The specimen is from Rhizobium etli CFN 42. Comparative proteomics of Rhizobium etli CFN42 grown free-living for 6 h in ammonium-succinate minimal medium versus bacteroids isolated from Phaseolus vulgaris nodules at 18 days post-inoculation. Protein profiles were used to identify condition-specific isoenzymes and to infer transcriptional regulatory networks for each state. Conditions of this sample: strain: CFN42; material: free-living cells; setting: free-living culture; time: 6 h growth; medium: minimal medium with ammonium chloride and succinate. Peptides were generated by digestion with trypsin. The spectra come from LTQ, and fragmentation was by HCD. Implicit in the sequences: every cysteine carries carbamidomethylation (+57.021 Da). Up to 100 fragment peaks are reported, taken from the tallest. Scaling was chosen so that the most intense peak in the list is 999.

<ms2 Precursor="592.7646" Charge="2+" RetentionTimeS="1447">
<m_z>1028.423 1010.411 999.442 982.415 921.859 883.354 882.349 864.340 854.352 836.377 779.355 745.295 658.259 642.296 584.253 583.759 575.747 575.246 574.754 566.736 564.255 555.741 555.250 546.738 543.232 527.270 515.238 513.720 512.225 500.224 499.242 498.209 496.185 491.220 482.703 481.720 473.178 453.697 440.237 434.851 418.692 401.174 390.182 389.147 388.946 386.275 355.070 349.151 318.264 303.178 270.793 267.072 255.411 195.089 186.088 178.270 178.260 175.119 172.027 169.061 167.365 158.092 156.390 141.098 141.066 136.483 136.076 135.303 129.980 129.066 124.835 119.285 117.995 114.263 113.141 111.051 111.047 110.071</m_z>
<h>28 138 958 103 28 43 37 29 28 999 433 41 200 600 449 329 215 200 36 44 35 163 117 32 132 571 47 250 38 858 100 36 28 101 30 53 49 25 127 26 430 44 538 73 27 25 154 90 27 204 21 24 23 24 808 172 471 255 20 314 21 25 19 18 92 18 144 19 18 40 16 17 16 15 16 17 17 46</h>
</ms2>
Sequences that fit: {"GQYGHDSHQR": "99%"}
Modified residues: none
Chemical formula: C48H69N19O17
Monoisotopic mass: 1183.5119 Da
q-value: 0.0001
Source protein: Probable hydroxyacid dehydrogenase protein (RHE_CH00179, Q2KDT2)
Position in protein: 116-125
Precursor neutral mass: 1183.515 Da
Peaks accounted for:
  110.071 H immonium
  136.076 Y immonium
  158.092 a2
  169.061 b2-NH3
  175.119 y1
  186.088 b2
  195.089 int. GH
  303.178 y2
  349.151 b3
  389.147 b4-NH3
  390.182 y6(2+)
  418.692 y7(2+)
  440.237 y3
  473.178 int. YGHD
  491.220 y8-H2O(2+)
  500.224 y8(2+)
  515.238 a5
  527.270 y4
  543.232 b5
  555.250 y9-H2O(2+)
  555.741 y9-NH3(2+)
  564.255 y9(2+)
  583.759 precursor-H2O(2+)
  584.253 precursor-NH3(2+)
  642.296 y5
  658.259 b6
  745.295 b7
  779.355 y6
  836.377 y7
  854.352 a8
  864.340 b8-H2O
  882.349 b8
  982.415 y8-NH3
  999.442 y8
  1010.411 b9